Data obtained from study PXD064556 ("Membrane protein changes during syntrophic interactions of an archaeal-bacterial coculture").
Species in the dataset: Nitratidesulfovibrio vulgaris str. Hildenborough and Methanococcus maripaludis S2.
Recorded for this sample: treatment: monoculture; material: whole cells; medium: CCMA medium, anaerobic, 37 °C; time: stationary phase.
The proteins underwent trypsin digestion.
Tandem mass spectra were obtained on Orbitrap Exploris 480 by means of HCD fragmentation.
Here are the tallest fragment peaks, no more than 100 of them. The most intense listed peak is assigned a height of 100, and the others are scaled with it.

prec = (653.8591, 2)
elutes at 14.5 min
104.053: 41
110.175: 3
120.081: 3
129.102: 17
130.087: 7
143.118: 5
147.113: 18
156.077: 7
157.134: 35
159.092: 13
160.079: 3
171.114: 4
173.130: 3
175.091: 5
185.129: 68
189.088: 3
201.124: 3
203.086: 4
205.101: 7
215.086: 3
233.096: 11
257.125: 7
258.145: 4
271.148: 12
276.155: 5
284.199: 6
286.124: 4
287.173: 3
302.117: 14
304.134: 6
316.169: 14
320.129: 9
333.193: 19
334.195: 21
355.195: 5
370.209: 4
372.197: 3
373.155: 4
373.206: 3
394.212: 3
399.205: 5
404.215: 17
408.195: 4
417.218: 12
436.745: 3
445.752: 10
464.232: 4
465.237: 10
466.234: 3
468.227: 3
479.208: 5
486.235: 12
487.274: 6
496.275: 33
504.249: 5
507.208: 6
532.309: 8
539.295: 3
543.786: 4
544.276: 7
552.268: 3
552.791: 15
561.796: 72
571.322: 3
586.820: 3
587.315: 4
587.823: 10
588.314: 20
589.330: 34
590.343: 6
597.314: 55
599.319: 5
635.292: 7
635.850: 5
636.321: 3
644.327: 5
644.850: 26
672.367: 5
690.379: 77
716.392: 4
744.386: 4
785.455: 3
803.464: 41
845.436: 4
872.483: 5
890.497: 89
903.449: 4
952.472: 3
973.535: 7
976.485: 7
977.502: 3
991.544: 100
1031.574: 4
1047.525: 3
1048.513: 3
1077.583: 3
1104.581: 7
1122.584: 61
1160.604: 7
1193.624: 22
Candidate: IAMTSITGKGAEK
How sure: 99%
Close rivals: none found
Molecular formula: C55H99N15O19S
Monoisotopic mass: 1305.6962 Da
Precursor mass error: +5.7 ppm
Explained intensity: 80%
Backbone bonds with an ion: 11 of 12
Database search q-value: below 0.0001
Measured neutral mass: 1305.704 Da
Peak assignments:
y10 991.544
y9 890.497
y7 690.379
y11(2+) 561.796
b2 185.129
y11 1122.584
y12(2+) 597.314
M immonium 104.053
y8 803.464
a2 157.134
y6 589.330
y10(2+) 496.275
precursor-H2O(2+) 644.850
y12 1193.624
y12-H2O(2+) 588.314
y1 147.113
y4 404.215
y1-H2O 129.102
y11-H2O(2+) 552.791
MTS-H2O internal 302.117
b3 316.169
b5-H2O 486.235
b4 417.218
MT internal 233.096
y9(2+) 445.752
MTS internal 320.129
y5 532.309
MT-CO internal 205.101
y10-H2O 973.535
y1-NH3 130.087
y11-H2O 1104.581
b12 1160.604
y10-H2O(2+) 487.274
AMT internal 304.134
b5 504.249
AM-CO internal 175.091
y7-H2O 672.367
b4-H2O 399.205
y9-H2O 872.483
b6-H2O 599.319
y2 276.155
AM internal 203.086
y2-H2O 258.145
AMT-H2O internal 286.124
y6-H2O 571.322
SI-CO internal 173.130
TGK internal 287.173
TS internal 189.088
MT-H2O internal 215.086
y8-H2O 785.455
SI internal 201.124
y9-H2O(2+) 436.745